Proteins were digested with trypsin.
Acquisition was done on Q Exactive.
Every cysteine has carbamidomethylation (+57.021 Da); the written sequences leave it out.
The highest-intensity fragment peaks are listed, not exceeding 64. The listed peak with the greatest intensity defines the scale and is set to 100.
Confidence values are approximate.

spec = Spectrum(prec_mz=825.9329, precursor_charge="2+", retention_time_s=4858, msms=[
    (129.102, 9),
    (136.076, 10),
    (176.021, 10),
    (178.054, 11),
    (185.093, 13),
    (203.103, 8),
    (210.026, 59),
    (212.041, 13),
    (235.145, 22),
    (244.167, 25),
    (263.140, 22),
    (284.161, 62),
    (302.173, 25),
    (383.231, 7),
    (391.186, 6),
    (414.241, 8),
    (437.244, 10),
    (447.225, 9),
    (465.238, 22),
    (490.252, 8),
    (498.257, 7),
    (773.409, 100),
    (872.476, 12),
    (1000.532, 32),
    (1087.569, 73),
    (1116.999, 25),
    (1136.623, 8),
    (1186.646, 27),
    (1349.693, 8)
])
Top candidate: TTVYVSGAVPSVVDEK
Confidence: firm, 99%
Lower-ranked matches: none found
PTMs: none | Elemental formula: C73H119N17O26 | Precursor error: +0.0 ppm | Explained intensity: 75% | Bond coverage: 9 of 15 | Precursor neutral mass: 1649.851 Da | Order taken from the database: G7-A8, P10-V12, D14-K16
Identified fragments: y3 391.186, y4 490.252, y7 773.409, y8 872.476, y10 1000.532, y11 1087.569, y12 1186.646, y13 1349.693, b2 203.103, b3 302.173, b4 465.238, y1-H2O 129.102, b2-H2O 185.093, b3-H2O 284.161, b4-H2O 447.225, a4 437.244, internal-VY-CO 235.145, internal-VY 263.140, internal-VPSV 383.231, internal-PSVVD 498.257, imm. Y 136.076